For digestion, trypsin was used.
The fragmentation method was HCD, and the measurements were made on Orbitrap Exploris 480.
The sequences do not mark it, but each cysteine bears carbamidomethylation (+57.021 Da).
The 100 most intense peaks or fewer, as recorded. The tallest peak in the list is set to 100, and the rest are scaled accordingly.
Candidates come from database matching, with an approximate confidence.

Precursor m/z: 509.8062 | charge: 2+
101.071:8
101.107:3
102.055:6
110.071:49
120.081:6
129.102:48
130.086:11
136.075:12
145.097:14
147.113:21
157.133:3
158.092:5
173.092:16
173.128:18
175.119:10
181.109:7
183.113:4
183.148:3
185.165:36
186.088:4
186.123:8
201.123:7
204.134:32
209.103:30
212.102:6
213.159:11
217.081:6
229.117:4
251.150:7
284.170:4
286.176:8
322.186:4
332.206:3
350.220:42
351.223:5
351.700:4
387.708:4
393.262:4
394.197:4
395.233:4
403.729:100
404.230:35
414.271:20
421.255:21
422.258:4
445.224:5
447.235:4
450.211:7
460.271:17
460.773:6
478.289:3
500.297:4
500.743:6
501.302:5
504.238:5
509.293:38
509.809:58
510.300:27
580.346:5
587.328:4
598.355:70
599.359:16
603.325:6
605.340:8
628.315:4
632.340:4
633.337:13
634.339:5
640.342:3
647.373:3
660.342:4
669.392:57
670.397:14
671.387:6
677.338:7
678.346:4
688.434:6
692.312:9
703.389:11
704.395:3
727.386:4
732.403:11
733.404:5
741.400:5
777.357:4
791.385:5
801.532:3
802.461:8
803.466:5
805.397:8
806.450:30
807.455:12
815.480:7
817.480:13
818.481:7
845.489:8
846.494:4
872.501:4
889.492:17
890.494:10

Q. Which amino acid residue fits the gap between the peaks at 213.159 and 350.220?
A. Gap: 137.061 | Match: histidine (H) | Residue mass: 137.059

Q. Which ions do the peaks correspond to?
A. {"147.113": "y1 +K", "204.134": "y2 +G", "414.271": "y4 +PI", "501.302": "y5 +S", "598.355": "y6 +P", "669.392": "y7 +A", "806.450": "y8 +H", "403.729": "y8^2+", "460.271": "y9^2+ +L", "213.159": "b2 +VL", "350.220": "b3 +H", "421.255": "b4 +A", "605.340": "b6 +PS", "351.700": "b7^2+ +P", "815.480": "b8 +I", "872.501": "b9 +G", "129.102": "y1-H2O", "130.086": "y1-NH3", "186.123": "y2-H2O", "580.346": "y6-H2O", "332.206": "b3-H2O", "500.297": "b5-H2O", "587.328": "b6-H2O", "185.165": "a2", "393.262": "a4", "509.809": "precursor^2+", "181.109": "int HA-CO", "209.103": "int HA", "251.150": "int LH", "322.186": "int LHA", "101.107": "immonium K", "110.071": "immonium H", "351.223": "b3 iso1", "404.230": "y8^2+ iso1", "422.258": "b4 iso1", "460.773": "y9^2+ iso1", "599.359": "y6 iso1", "670.397": "y7 iso1", "807.455": "y8 iso1"}

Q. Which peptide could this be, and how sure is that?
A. VLHAPSPIGK (99%)
Probably mixed in: TALVSVYHK/2 at m/z 509.29, with b2 173.092, y2 284.170, b3 286.176, y3 447.235, y5 633.337, y6 732.403, y7 845.489